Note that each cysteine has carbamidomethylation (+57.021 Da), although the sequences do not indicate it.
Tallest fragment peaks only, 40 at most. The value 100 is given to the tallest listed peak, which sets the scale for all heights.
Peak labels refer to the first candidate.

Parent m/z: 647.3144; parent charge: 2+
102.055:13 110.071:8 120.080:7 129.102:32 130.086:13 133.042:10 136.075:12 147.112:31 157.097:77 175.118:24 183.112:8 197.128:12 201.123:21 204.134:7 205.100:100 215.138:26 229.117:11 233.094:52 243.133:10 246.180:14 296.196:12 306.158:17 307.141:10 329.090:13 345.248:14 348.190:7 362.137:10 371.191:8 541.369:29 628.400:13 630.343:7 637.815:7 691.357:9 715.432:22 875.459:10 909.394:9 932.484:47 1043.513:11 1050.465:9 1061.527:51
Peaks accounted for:
immonium E: 102.055
y1-H2O: 129.102
y1-NH3: 130.086
immonium C(cam): 133.042
y1: 147.112
int(PV): 197.128
a2: 205.100
b2: 233.094
y2: 246.180
int(PVV): 296.196
y3: 345.248
b3: 362.137
int(SSPV): 371.191
y5: 541.369
y6: 628.400
y7: 715.432
y8: 875.459
y9: 932.484
y10-H2O: 1043.513
y10: 1061.527
Sequence: TMEGCSSPVVVK
Estimated probability: 99%
Next best: none
Formula: C53H92N14O19S2
Precursor error: +2.9 ppm
Intensity explained: 63%
Bonds covered: 9 of 11
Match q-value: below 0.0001

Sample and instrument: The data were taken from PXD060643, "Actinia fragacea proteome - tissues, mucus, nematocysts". Sample species: Actinia fragacea. Proteome survey of the sea anemone Actinia fragacea, comparing the venomous nematocyst extract with four tissues (acrorhagi, tentacles, mesenteric filaments, column) and mucus secretion. Nematocysts were isolated from pooled tentacles of specimen batches, and tissues and mucus were dissected from three specimens, to catalogue toxins, antimicrobial peptides and other bioactive proteins. Recorded for this sample: material: nematocysts; extract: SDT buffer protein extract, trypsin digest. Peptides were produced with trypsin as the protease. Measured on Q Exactive HF.